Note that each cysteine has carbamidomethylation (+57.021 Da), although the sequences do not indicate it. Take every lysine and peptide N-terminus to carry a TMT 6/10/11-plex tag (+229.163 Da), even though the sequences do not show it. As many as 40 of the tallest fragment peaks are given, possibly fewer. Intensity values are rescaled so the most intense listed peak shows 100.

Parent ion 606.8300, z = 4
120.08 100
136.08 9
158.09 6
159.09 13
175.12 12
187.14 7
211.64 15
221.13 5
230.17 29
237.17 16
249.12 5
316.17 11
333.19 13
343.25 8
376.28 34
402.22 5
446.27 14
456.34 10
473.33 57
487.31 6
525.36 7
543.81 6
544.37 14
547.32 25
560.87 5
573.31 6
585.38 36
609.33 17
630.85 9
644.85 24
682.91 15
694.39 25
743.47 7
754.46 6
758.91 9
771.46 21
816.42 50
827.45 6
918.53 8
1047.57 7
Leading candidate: EVDRPFLMAVEDVFTITGR, high
Mods: only the fixed ones
Theoretical neutral mass: 2423.2722 Da
Error: +7.7 ppm
Explained intensity: 53%
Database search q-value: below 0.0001
Protein's organism: Synechococcus elongatus
Measured neutral mass: 2423.291 Da
Identified fragments: imm. F = 120.08; y1-NH3 = 158.09; y1 = 175.12; internal FT-CO = 221.13; cleaved tag = 230.17; internal FT = 249.12; y3-NH3 = 316.17; y3 = 333.19; y4 = 446.27; b7(2+) = 543.81; y5 = 547.32; b3 = 573.31; b8(2+) = 609.33; b9(2+) = 644.85; y6 = 694.39; b11(2+) = 758.91; b12(2+) = 816.42
Likely co-fragmented peptide: LLEWFEANNSVTFVAPK (4+), giving y1 = 376.28; b2 = 456.34; y2 = 473.33; y3 = 544.37; b3 = 585.38; b4 = 771.46; b5 = 918.53; b6 = 1047.57

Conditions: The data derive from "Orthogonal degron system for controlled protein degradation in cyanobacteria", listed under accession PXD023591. Material from Synechococcus elongatus PCC 7942 = FACHB-805 was analysed. Conditions of this sample: strain: PCC 7942; method: TMT labelling, nanoLC-MS/MS Q Exactive HF-X, HCD DDA; mixed conditions: uninduced, 2 h induced, 4 h induced degron system (3 replicates each). The sample was digested using trypsin.